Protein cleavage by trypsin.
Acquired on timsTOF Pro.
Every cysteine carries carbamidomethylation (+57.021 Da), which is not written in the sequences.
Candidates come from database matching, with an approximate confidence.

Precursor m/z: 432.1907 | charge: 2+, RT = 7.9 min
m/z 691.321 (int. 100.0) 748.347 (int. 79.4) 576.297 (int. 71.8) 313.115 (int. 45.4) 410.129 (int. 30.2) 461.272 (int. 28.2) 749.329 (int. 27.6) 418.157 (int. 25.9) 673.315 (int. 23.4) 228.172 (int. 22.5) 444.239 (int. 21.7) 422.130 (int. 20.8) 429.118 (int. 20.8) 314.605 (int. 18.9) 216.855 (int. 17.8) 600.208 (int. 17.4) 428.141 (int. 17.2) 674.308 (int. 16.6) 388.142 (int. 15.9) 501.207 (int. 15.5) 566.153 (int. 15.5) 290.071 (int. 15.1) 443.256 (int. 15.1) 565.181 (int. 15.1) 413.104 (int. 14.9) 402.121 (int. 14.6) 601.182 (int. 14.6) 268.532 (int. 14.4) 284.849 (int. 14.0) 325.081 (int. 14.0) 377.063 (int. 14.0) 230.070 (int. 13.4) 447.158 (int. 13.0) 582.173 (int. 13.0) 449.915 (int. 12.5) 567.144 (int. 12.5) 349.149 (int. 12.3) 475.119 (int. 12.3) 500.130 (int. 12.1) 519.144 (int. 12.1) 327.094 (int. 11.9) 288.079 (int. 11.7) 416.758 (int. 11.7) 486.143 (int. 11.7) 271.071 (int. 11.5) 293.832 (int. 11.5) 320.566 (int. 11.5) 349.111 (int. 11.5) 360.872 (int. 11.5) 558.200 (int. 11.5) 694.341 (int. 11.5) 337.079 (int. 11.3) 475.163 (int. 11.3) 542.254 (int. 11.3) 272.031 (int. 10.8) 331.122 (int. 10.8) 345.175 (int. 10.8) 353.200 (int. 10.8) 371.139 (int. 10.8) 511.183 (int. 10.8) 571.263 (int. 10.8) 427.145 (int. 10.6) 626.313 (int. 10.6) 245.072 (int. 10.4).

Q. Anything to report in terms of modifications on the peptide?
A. No modification to report.

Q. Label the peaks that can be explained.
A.
288.079,b3
519.144,b5
576.297,y5
673.315,y6-H2O
691.321,y6
748.347,y7

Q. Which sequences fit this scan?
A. DGDACAVR
P(correct): 85%

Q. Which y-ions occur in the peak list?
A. y5, y6 and y7.